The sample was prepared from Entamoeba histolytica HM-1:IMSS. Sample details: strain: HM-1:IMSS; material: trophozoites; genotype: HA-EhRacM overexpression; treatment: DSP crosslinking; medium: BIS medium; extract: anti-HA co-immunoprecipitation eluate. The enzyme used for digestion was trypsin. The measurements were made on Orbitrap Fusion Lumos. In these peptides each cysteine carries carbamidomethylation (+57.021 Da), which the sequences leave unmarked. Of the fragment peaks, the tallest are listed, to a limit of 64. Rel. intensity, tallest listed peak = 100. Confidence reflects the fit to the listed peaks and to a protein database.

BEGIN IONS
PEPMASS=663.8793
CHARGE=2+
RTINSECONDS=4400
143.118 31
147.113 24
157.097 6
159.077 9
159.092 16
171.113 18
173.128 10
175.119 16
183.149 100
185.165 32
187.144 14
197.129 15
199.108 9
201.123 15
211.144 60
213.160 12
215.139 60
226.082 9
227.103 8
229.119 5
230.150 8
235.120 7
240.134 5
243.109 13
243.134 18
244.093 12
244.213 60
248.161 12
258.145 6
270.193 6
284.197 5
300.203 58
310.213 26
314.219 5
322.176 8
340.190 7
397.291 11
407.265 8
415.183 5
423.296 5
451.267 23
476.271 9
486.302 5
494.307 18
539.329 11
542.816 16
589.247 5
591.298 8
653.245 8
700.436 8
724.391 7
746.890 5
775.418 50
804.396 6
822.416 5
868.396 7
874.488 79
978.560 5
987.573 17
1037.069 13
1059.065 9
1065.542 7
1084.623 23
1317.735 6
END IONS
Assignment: ELPIVLADDITK - 0.99
Modified residues: none; Chemical formula: C60H103N13O20; Monoisotopic mass: 1325.7442 Da; Share of listed intensity explained: 35%; Bond coverage: 8 of 11; Protein: Rho guanine nucleotide exchange factor, putative (EHI_044760, C4LT95); Protein positions: 173-184; Observed mass: 1325.744 Da; Residues whose order the peaks leave open: E1-L2, L6-A7, D9-I10
Labelled peaks: y1 at 147.11, y2 at 248.16, y4 at 476.27, y5 at 591.30, y7 at 775.42, y8 at 874.49, y9 at 987.57, y10 at 1084.62, y10++ at 542.82, b2 at 243.13, b3 at 340.19, y2-H2O at 230.15, b3-H2O at 322.18, a2 at 215.14, int(VLA) at 284.20, int(PIV) at 310.21, int(LADD) at 415.18, int(LPIV) at 423.30